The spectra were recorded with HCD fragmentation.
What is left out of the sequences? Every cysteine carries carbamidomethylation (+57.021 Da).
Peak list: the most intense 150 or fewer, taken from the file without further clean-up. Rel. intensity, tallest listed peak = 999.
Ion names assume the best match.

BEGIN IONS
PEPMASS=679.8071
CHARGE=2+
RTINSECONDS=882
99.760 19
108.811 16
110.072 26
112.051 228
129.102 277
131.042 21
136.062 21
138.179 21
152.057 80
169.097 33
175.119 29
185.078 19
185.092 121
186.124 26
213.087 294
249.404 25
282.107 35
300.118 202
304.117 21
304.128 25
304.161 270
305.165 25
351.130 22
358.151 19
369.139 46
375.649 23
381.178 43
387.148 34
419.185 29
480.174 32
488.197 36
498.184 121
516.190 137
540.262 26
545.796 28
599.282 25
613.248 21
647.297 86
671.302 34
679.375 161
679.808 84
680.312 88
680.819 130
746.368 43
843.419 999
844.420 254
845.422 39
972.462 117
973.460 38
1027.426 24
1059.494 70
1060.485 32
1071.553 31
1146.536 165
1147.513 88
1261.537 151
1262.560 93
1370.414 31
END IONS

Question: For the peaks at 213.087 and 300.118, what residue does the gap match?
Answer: Taking the difference yields 87.031, in agreement with serine (S), residue mass 87.032.

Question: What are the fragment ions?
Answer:
175.119: y1 +R
304.161: y2 +E
419.185: y3 +D
647.297: y5 +VE
746.368: y6 +V
843.419: y7 +P
972.462: y8 +E
1059.494: y9 +S
1146.536: y10 +S
1261.537: y11 +D
213.087: b2 +PD
300.118: b3 +S
387.148: b4 +S
516.190: b5 +E
613.248: b6 +P
282.107: b3-H2O
369.139: b4-H2O
498.184: b5-H2O
185.092: a2
488.197: a5
679.808: parent 2+
540.262: internal PVVED
305.165: y2 13C
680.312: parent 2+ 13C
680.819: parent 2+ 13C2
844.420: y7 13C
845.422: y7 13C2
973.460: y8 13C

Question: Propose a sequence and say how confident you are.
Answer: PDSSEPVVEDER [secure]

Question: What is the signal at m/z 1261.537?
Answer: m/z 1261.537, ion y11, the last 11 residues (DSSEPVVEDER), charge 1+.

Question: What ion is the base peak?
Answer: m/z 843.419, ion y7, the last 7 residues (PVVEDER), charge 1+.

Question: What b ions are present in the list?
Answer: b2, b3, b4, b5 and b6.